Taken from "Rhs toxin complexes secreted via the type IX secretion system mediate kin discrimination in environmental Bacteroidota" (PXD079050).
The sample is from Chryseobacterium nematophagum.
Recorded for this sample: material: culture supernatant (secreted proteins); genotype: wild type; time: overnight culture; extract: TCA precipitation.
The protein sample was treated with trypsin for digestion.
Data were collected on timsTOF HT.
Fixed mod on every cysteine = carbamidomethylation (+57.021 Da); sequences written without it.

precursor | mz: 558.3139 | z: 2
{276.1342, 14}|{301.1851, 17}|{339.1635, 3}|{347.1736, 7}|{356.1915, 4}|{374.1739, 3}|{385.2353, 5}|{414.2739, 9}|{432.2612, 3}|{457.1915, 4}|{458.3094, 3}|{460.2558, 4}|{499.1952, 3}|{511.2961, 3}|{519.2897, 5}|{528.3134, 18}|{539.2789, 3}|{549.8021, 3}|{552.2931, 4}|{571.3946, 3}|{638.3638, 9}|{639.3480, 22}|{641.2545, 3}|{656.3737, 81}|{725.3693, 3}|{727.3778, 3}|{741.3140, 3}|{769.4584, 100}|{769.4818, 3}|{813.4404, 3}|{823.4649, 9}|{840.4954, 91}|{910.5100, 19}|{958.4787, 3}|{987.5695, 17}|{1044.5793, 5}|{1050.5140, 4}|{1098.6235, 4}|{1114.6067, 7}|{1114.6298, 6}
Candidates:
* AGFAIQNLGPK, probability 0.99
Mods: none; Precursor error: -0.2 ppm; Intensity explained: 80%; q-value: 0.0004; Protein: Type IX secretion system protein PorV domain-containing protein (D1631_08170, A0A3M7LDE2); Position in protein: 213-223; Termini: one end was not made by the enzyme; Residues whose order the peaks leave open: G9-K11
Fragment matches:
276.1342: b3
301.1851: y3
347.1736: b4
356.1915: internal IQN
385.2353: y7^2
414.2739: y4
432.2612: a5
460.2558: b5
511.2961: y5-NH3
528.3134: y5
549.8021: prec-NH3^2
639.3480: y6-NH3
656.3737: y6
769.4584: y7
823.4649: y8-NH3
840.4954: y8
987.5695: y9
1044.5793: y10